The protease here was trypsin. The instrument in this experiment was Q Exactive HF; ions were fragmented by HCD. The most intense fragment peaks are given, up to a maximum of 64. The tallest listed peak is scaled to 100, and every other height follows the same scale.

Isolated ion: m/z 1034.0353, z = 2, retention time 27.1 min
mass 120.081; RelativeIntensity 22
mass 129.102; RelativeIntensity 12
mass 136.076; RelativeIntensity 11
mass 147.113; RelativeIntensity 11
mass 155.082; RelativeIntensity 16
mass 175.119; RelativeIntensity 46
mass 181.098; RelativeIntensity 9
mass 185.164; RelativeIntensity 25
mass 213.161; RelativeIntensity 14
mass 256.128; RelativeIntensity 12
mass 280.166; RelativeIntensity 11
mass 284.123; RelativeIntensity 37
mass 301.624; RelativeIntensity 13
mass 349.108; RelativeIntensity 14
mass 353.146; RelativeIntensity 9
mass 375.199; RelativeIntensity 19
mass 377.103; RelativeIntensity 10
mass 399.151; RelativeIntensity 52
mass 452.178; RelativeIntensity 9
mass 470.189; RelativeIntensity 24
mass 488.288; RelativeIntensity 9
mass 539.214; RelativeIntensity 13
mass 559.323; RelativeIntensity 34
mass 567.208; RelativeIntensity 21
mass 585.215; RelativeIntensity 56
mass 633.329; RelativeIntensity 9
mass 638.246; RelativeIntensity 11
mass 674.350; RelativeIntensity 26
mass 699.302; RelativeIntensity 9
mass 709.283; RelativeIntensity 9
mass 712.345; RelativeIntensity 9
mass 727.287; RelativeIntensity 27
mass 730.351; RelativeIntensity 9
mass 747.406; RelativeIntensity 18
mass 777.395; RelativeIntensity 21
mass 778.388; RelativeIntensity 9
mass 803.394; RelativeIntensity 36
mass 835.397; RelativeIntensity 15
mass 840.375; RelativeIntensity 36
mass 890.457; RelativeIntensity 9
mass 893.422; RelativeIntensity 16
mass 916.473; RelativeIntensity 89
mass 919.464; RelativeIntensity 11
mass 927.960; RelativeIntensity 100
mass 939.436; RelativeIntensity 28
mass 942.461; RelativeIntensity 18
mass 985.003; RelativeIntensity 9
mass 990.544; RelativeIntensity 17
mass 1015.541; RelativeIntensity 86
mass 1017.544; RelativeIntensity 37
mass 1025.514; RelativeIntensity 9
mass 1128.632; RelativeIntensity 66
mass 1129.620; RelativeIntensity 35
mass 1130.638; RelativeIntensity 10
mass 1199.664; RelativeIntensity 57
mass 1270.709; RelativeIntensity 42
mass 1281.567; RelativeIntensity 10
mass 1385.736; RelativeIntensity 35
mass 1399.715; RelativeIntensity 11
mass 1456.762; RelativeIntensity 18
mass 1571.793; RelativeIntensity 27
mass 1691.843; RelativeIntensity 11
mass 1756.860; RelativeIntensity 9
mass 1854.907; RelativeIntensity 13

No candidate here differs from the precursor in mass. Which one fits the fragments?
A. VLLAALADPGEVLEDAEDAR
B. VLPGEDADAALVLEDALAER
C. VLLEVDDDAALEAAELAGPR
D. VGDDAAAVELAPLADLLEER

The answer is B, VLPGEDADAALVLEDALAER. For the b and y ions, the match counts are 4 for A, 18 for B, 4 for C and 1 for D.

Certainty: confident, 99%
Peak annotations: 927.960: y18++, 916.473: y8, 1015.541: y9, 1128.632: y10, 1199.664: y11, 585.215: int PGEDAD, 399.151: int PGED, 175.119: y1, 1270.709: y12, 284.123: int PGE, 803.394: y7, 1385.736: y13, 559.323: y5, 939.436: b10, 1571.793: y15, 674.350: y6, 185.164: a2, 470.189: int PGEDA, 777.395: y15-H2O++, 375.199: y3, 1456.762: y14, 155.082: int PG, 213.161: b2, 1854.907: y18, 1025.514: precursor-NH3++, 488.288: y4